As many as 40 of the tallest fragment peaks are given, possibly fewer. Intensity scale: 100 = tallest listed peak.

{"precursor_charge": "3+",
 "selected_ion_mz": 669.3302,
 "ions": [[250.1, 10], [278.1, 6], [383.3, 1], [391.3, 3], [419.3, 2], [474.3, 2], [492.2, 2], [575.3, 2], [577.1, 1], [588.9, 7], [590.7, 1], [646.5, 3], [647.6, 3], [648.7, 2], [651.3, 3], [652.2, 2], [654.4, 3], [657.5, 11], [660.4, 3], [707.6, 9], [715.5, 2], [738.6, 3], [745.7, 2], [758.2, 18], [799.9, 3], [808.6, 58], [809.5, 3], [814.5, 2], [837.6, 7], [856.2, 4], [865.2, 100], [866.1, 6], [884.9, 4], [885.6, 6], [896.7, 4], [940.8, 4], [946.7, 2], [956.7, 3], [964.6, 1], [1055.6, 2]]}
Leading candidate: (cam)-GYITTAYENVPLWHER
Match confidence: probable
Monoisotopic mass: 2004.9694 Da | Precursor mass error: -0.3 ppm | Protein match: Adenylosuccinate lyase (purB, Q99SX9) | Precursor neutral mass: 2004.969 Da
Assigned peaks: 865.2 [y14++], 808.6 [y13++], 758.2 [y12++], 250.1 [a2], 707.6 [y11++], 837.6 [y6], 278.1 [b2], 856.2 [y14-H2O++], 956.7 [b8], 391.3 [b3], 646.5 [b6-H2O], 419.3 [y6++]

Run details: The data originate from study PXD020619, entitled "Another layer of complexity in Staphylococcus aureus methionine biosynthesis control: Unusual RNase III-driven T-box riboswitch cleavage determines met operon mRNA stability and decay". Sample origin: Staphylococcus aureus subsp. aureus str. Newman. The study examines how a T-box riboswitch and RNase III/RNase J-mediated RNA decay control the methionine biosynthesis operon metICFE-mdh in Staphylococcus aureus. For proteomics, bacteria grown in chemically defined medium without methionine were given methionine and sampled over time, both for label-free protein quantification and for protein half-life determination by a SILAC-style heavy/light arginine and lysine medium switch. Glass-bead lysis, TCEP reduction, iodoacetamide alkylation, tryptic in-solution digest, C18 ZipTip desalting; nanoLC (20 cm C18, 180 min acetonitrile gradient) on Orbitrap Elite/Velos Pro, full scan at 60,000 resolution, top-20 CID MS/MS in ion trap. The sample: strain: Newman; material: cells; medium: chemically defined medium without methionine; treatment: methionine addition after methionine deprivation; dose: 10 mM methionine. Proteolysis was carried out with trypsin. MS2 resolution: low (0.5 m/z tolerance).